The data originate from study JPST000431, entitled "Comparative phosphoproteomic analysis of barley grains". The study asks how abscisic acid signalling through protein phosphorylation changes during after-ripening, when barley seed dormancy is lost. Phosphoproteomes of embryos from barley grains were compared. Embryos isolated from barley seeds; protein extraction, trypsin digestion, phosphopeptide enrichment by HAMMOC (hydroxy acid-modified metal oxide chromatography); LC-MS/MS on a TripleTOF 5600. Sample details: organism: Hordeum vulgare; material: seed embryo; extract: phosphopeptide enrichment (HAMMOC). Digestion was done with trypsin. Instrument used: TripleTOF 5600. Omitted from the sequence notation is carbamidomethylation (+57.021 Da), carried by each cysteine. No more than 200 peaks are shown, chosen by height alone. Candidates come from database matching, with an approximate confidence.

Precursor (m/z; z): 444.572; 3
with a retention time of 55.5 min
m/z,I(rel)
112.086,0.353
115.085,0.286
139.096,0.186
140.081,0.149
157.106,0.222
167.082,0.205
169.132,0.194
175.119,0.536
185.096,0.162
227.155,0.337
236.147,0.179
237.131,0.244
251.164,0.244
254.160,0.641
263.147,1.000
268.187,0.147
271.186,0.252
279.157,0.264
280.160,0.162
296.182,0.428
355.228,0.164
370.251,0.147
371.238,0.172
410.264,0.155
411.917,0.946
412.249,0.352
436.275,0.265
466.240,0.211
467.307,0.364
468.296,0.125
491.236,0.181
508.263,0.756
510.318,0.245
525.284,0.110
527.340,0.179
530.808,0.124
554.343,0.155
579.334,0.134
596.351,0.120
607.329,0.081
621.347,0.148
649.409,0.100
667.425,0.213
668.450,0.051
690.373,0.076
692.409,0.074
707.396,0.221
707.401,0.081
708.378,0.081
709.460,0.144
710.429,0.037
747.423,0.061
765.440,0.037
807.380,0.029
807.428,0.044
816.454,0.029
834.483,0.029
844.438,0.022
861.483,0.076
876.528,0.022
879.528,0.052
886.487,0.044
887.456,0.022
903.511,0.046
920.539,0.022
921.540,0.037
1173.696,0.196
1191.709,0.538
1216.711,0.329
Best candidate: RRPDLS(ph)PVRR
How sure: 0.98
Elemental formula: C52H95N22O17P | Monoisotopic mass: 1330.6983 Da | Share of listed intensity explained: 44% | Precursor neutral mass: 1330.694 Da
Annotation:
* 175.119 = y1 +R
* 527.340 = y4 +PVR
* 807.428 = y6 +LS(ph)
* 157.106 = b2^2+ +RR
* 410.264 = b3 +P
* 525.284 = b4 +D
* 263.147 = b4^2+
* 510.318 = y4-17
* 596.351 = y5-98
* 709.460 = y6-98
* 355.228 = y6-98^2+
* 921.540 = y8-98
* 296.182 = b2-17
* 508.263 = b4-17
* 621.347 = b5-17
* 707.396 = b6-98
* 903.511 = b8-98
* 411.917 = parent-98^3+
* 112.086 = immonium R-17
* 412.249 = parent-98^3+ isotope